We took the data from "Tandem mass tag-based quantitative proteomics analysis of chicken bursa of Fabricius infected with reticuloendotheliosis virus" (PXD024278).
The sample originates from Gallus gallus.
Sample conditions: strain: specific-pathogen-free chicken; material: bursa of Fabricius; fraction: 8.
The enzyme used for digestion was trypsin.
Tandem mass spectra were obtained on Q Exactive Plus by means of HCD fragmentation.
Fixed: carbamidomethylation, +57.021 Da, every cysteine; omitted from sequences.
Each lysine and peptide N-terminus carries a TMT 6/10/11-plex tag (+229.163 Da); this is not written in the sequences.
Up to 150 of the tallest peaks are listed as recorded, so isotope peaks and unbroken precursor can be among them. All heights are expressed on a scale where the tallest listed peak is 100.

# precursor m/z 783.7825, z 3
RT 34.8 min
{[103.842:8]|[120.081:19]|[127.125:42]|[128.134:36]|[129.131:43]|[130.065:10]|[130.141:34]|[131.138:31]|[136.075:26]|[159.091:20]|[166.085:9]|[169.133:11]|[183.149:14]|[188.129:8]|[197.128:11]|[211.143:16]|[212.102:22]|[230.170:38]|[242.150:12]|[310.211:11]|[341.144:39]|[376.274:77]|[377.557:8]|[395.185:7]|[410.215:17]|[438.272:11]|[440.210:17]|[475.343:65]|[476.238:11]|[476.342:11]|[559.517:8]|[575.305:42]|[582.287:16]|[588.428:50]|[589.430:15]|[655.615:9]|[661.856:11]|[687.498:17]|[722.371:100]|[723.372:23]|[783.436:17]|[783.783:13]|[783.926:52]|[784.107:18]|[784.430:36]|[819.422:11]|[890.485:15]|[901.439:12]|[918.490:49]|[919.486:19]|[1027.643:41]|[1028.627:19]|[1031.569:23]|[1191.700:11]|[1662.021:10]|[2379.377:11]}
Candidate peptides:
- DMVFPVIQYPNEVIVK	high, 99%
Chemical formula: C105[13C]8H179N21[15N]2O28S
Calculated monoisotopic mass: 2348.3220 Da
Explained intensity: 73%
Protein: NAD(P)H oxidoreductase RTN4IP1, mitochondrial (RTN4IP1, A0A8V0YKC1)
Location: 52-67
Neutral mass: 2348.326 Da
Fragment annotation: y1 +K at 376.274 | y2 +V at 475.343 | y3 +I at 588.428 | y4 +V at 687.498 | y7 +PNE at 1027.643 | b2 +DM at 476.238 | b3 +V at 575.305 | b4 +F at 722.371 | b5 +P at 819.422 | b6 +V at 918.490 | b7 +I at 1031.569 | parent+++ at 783.783 | int. PV-CO at 169.133 | int. PV at 197.128 | int. PN at 212.102 | int. IQ at 242.150 | int. PVI at 310.211 | int. PNE at 341.144 | int. PVIQ at 438.272 | int. PNEV at 440.210 | immonium F at 120.081 | immonium Y at 136.075 | intact tag at 230.170 | reporter ion at 127.125 | reporter ion at 128.134 | reporter ion at 129.131 | reporter ion at 130.141 | reporter ion at 131.138 | y2 13C at 476.342 | y3 13C at 589.430 | b4 13C at 723.372 | b6 13C at 919.486